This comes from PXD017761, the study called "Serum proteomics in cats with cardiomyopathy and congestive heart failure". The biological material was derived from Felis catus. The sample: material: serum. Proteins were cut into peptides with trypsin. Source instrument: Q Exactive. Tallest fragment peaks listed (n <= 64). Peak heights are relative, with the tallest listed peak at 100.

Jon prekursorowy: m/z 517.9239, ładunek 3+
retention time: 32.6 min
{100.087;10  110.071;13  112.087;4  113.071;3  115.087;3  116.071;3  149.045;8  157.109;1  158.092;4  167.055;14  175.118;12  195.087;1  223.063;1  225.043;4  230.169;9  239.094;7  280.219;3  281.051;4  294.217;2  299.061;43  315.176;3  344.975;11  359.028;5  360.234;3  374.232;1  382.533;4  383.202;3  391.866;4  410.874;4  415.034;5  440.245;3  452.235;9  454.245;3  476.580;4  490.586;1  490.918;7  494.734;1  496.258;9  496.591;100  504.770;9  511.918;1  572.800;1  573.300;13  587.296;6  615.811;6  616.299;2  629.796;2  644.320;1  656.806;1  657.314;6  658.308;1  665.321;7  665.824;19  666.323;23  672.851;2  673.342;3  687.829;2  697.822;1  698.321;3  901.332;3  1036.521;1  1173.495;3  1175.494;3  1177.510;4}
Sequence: (tmt)-K(tmt)C(cam)C(cam)EHGM(ox)R [0.90]
PTMs: a TMT 6/10/11-plex tag on the N-terminus, a TMT 6/10/11-plex tag on K1, carbamidomethylation on C2, carbamidomethylation on C3 and oxidation on M7 | Chemical formula: C56[13C]8H108N18[15N]2O18S3 | Theoretical neutral mass: 1550.7522 Da | Bond coverage: 7 of 7 | Neutral mass: 1550.750 Da | Residues whose order the peaks leave open: none
Annotation:
{100.087;10[n/a]  110.071;13[imm. H]  112.087;4[imm. R-NH3]  113.071;3[n/a]  115.087;3[n/a]  116.071;3[n/a]  149.045;8[n/a]  157.109;1[y1-H2O]  158.092;4[y1-NH3]  167.055;14[n/a]  175.118;12[y1]  195.087;1[n/a]  223.063;1[n/a]  225.043;4[n/a]  230.169;9[intact tag]  239.094;7[n/a]  280.219;3[n/a]  281.051;4[n/a]  294.217;2[b1++]  299.061;43[n/a]  315.176;3[y3-CH4SO]  344.975;11[n/a]  359.028;5[n/a]  360.234;3[n/a]  374.232;1[b2++]  382.533;4[n/a]  383.202;3[n/a]  391.866;4[n/a]  410.874;4[n/a]  415.034;5[n/a]  440.245;3[n/a]  452.235;9[y4-CH4SO]  454.245;3[b3++]  476.580;4[n/a]  490.586;1[n/a]  490.918;7[n/a]  494.734;1[n/a]  496.258;9[n/a]  496.591;100[precursor-CH4SO+++]  504.770;9[n/a]  511.918;1[precursor-H2O+++]  572.800;1[n/a]  573.300;13[n/a]  587.296;6[b5++]  615.811;6[b6++]  616.299;2[n/a]  629.796;2[n/a]  644.320;1[n/a]  656.806;1[n/a]  657.314;6[n/a]  658.308;1[n/a]  665.321;7[n/a]  665.824;19[n/a]  666.323;23[n/a]  672.851;2[n/a]  673.342;3[n/a]  687.829;2[n/a]  697.822;1[n/a]  698.321;3[n/a]  901.332;3[y7-CH4SO]  1036.521;1[b4]  1173.495;3[n/a]  1175.494;3[n/a]  1177.510;4[n/a]}